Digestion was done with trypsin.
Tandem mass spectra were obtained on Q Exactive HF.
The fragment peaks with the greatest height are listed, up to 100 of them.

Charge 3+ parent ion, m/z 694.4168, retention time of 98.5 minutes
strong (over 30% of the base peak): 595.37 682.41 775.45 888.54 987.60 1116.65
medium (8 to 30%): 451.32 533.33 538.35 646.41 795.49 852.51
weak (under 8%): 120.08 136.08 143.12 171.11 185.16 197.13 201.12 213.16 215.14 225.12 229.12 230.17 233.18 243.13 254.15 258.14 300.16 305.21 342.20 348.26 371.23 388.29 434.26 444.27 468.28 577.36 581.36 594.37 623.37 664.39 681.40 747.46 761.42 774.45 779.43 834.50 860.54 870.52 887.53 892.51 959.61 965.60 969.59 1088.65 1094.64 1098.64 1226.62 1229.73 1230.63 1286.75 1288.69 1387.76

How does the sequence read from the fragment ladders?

Given a precursor m/z of 694.4168 and a charge of 3+, the neutral mass equals 2080.229 Da.

y series, reading in from the C-terminus, initial value water plus a proton (19.018):
y1 451.32: +432.30 = K(+304.21)
y2 538.35: +87.03 = S
y3 595.37: +57.02 = G
y4 682.41: +87.04 = S
y5 795.49: +113.08 = L/I
y6 852.51: +57.02 = G
y7 965.60: +113.09 = L/I
y8 1094.64: +129.04 = E
Between the last y ion and the whole peptide (MH+): 986.60 = a gap, not read here

The b ions, taken from the N-terminus, build up from a proton (1.007):
b1 434.26: +433.25 = E with the terminal +304.21
b2 533.33: +99.07 = V
b3 646.41: +113.08 = L/I
b4 775.45: +129.04 = E
b5 888.54: +113.09 = L/I
b6 987.60: +99.06 = V
b7 1116.65: +129.05 = E
b8 1229.73: +113.08 = L/I
b9 1286.75: +57.02 = G

The match is (tmtpro)-EVLEIVELGISGSK(tmtpro) (calculated mass 2080.228 Da). These steps cannot tell L from I.

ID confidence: secure
What each peak is:
| m/z | ion |
|---|---|
| 143.12 | internal-LG-CO |
| 171.11 | internal-LG |
| 185.16 | internal-VL-CO |
| 201.12 | internal-IS |
| 213.16 | internal-VL |
| 215.14 | internal-LE-CO |
| 225.12 | internal-LE-H2O |
| 229.12 | internal-VE |
| 243.13 | internal-LE |
| 258.14 | internal-GIS |
| 300.16 | internal-ELG |
| 305.21 | cleaved tag |
| 342.20 | internal-VLE |
| 371.23 | internal-LGIS |
| 434.26 | b1 |
| 451.32 | y1 |
| 533.33 | b2 |
| 538.35 | y2 |
| 577.36 | y3-H2O |
| 595.37 | y3 |
| 646.41 | b3 |
| 664.39 | y4-H2O |
| 682.41 | y4 |
| 747.46 | a4 |
| 775.45 | b4 |
| 795.49 | y5 |
| 834.50 | y6-H2O |
| 852.51 | y6 |
| 860.54 | a5 |
| 870.52 | b5-H2O |
| 888.54 | b5 |
| 959.61 | a6 |
| 965.60 | y7 |
| 969.59 | b6-H2O |
| 987.60 | b6 |
| 1088.65 | a7 |
| 1094.64 | y8 |
| 1098.64 | b7-H2O |
| 1116.65 | b7 |
| 1229.73 | b8 |
| 1286.75 | b9 |